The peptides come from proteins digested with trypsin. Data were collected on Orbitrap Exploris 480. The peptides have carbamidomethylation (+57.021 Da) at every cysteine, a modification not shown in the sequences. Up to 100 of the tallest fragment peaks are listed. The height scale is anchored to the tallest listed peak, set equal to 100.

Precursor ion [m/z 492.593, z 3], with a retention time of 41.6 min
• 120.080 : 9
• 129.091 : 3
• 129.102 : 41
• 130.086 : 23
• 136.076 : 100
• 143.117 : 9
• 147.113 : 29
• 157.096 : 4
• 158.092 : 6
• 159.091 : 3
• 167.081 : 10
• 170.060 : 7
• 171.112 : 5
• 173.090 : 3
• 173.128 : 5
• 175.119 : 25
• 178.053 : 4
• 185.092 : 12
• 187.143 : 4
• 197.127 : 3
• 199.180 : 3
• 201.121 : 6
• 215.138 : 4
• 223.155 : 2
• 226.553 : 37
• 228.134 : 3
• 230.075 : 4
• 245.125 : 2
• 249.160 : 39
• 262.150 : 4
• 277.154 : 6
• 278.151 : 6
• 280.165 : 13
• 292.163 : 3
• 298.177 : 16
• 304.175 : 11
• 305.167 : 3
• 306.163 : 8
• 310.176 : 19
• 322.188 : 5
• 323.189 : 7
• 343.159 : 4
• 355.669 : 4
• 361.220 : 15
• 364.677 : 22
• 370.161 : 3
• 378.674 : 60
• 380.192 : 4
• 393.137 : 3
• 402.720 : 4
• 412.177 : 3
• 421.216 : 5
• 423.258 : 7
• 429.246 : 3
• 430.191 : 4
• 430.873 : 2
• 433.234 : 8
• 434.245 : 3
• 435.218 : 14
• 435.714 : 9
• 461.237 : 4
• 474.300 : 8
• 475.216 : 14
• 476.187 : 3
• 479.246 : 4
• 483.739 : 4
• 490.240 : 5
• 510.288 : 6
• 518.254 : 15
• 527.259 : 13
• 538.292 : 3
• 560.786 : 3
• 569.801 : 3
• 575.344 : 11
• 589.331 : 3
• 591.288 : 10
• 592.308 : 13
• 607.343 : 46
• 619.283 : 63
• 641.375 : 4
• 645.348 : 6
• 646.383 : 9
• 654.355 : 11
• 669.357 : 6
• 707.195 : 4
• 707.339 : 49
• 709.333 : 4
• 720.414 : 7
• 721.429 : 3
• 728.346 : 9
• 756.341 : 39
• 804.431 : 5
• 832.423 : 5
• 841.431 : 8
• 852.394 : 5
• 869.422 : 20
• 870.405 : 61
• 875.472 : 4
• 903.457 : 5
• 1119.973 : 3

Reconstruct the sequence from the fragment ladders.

From precursor m/z 492.593 and charge 3+, the neutral mass comes to 1474.757 Da.

y-ion ladder, read starting at the C-terminus, from H2O plus a proton (19.018):
y1 147.113: +128.095 = K
y2 310.176: +163.063 = Y
y3 423.258: +113.082 = L/I
y4 510.288: +87.030 = S
y5 607.343: +97.055 = P
Between the last y ion and the whole peptide (MH+): 868.42 = residues left unassigned

b ions in order from the N-terminus, measured from a proton (1.007):
b2 304.175: +303.168 = possibly F + R
b? 490.240: +186.065 = possibly W, or A + D, or E + G
b? 619.283: +129.043 = E
b? 756.341: +137.058 = H
b? 869.422: +113.081 = L/I

Sequence with mass gaps: <303.168><186.065>EHLPSLYK. Mass does not tell L from I, so L stands for either.

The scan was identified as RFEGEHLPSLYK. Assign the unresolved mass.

- RF: calculated 303.170, observed 303.168
- EG: calculated 186.064, observed 186.065
Its calculated mass is 1474.757 Da, and the precursor gives 1474.757.

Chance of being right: 0.99
Annotation:
* 136.076 = imm. Y
* 619.283 = b5
* 378.674 = b6++
* 607.343 = y5
* 129.102 = y1-H2O
* 756.341 = b6
* 249.160 = LY-CO internal
* 147.113 = y1
* 130.086 = y1-NH3
* 869.422 = b7
* 310.176 = y2
* 298.177 = LPS internal
* 518.254 = b9-H2O++
* 435.218 = b7++
* 280.165 = LPS-H2O internal
* 527.259 = b9++
* 185.092 = PS internal
* 304.175 = b2
* 591.288 = a5
* 167.081 = PS-H2O internal
* 120.080 = imm. F
* 728.346 = a6
* 841.431 = a7
* 423.258 = y3
* 510.288 = y4
* 201.121 = SL internal
* 277.154 = LY internal
* 852.394 = b7-NH3
* 490.240 = b4
* 173.128 = SL-CO internal
* 380.192 = EHL internal
* 483.739 = b8++
* 461.237 = PSLY internal
* 157.096 = PS-CO internal
* 370.161 = b6-NH3++
* 292.163 = y2-H2O
* 429.246 = y7++
* 589.331 = y5-H2O